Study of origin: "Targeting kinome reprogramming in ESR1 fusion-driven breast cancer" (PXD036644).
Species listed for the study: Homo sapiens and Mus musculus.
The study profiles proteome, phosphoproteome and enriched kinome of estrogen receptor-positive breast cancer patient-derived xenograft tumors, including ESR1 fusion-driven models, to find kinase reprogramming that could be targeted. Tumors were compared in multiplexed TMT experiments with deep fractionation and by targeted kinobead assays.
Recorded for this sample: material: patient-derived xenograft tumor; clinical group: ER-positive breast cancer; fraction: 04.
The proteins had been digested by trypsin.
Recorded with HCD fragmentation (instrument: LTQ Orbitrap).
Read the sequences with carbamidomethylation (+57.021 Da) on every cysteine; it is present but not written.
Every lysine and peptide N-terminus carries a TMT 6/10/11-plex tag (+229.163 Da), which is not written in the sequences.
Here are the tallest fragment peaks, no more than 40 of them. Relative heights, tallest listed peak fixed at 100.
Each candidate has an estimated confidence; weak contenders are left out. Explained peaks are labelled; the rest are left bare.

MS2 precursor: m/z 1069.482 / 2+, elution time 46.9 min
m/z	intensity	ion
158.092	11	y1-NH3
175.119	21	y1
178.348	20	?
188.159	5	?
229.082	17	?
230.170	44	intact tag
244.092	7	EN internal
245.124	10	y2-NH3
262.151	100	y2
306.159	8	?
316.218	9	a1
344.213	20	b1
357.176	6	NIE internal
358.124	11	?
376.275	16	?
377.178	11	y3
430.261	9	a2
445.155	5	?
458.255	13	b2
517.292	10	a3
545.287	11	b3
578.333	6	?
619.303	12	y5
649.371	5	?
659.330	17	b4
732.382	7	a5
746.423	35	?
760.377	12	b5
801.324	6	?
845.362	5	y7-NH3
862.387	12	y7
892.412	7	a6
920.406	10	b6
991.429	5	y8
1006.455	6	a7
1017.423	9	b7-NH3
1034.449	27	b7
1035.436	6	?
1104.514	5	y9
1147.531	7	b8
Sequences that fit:
1) NNSNTCNIENELEDSR 99%
Modified residues: only the fixed ones
Chemical formula: C80[13C]4H137N26[15N]O36S
Theoretical neutral mass: 2136.9545 Da
Bonds covered: 13 of 15
From protein: ATPase family AAA domain-containing protein 2 (ATAD2, Q6PL18)
Protein positions: 1241-1256
Residues the ladder does not order: N10-E11, L12-E13